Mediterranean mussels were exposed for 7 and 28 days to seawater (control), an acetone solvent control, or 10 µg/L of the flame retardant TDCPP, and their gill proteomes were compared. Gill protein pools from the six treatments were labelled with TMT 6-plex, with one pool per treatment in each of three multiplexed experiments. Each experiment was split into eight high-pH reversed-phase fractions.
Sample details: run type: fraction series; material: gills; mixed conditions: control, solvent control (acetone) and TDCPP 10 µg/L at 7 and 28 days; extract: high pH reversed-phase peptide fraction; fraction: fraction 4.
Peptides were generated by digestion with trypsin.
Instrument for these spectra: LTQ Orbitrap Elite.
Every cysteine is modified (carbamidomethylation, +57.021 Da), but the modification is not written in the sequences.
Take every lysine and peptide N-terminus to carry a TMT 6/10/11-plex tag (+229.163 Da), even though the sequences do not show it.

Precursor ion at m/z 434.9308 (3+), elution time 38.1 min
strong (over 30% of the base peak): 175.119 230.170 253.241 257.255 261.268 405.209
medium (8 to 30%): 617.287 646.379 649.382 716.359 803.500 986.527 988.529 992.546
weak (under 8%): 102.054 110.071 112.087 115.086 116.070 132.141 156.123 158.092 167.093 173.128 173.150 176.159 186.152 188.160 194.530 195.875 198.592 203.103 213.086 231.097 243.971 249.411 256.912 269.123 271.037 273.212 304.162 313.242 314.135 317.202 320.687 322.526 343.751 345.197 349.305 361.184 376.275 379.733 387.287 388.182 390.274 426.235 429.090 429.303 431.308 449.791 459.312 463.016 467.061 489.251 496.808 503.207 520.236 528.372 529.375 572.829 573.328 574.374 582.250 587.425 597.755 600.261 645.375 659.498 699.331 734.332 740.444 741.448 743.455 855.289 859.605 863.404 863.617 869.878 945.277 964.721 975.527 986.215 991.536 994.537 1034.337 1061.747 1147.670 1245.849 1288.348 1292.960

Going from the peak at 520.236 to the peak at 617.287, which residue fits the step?
That is a gap of 97.051, so it matches proline (P) (residue mass 97.053).

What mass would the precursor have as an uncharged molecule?
1301.771 Da [(m/z − 1.00728) × 3].

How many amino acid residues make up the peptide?
Length: 7 residues.

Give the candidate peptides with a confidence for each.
{"KVPDTER": "99%"}

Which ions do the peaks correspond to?
175.119 → y1
230.170 → cleaved tag
405.209 → y3
617.287 → y5
716.359 → y6
600.261 → y5-NH3
158.092 → y1-NH3
112.087 → imm(R-NH3)
587.425 → b1
102.054 → imm(E)
520.236 → y4
343.751 → b2++
503.207 → y4-NH3
449.791 → b4++
304.162 → y2
699.331 → y6-NH3
388.182 → y3-NH3